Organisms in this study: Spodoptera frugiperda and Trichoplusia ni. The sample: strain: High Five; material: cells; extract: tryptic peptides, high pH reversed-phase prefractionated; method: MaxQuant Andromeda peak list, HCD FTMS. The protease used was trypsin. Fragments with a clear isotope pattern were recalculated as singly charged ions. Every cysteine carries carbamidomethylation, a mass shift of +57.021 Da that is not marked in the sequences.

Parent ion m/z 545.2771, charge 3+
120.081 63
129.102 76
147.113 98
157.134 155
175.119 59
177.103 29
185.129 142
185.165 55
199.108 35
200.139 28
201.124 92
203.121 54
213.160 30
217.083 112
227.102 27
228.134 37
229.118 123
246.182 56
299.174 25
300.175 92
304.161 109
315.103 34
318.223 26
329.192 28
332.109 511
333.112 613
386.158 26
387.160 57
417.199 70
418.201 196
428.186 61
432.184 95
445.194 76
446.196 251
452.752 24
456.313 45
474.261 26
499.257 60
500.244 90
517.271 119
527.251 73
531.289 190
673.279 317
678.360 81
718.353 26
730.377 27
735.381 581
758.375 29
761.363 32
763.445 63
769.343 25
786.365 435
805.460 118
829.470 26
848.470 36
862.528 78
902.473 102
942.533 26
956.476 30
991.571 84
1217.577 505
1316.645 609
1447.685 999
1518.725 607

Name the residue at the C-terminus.
K (lysine).

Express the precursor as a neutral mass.
Evaluating 3 × (m/z − 1.00728) gives 1632.809 Da.

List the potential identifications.
1. KNDDAELLGFGNNVK (confidence 99%)

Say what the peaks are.
y7 (735.381), b7 (786.365), b6 (673.279), y5 (531.289), y1 (147.113), y6 (678.360), y1-H2O (129.102), Imm-F (120.081), y2 (246.182), y8 (848.470), b9 (956.476), a7 (758.375), y7-NH3 (718.353), y4 (474.261), b7-NH3 (769.343)

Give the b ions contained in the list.
b6, b7 and b9.

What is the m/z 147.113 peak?
The identity of the m/z 147.113 peak is y1: the last residue (K), charge 1+.

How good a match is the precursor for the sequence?
Against the calculated m/z of 545.2775, the error is -0.8 ppm.

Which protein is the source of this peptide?
protein-synthesizing GTPase (LOC113499162, A0A7E5W3U6, Trichoplusia ni), residues 284 to 298.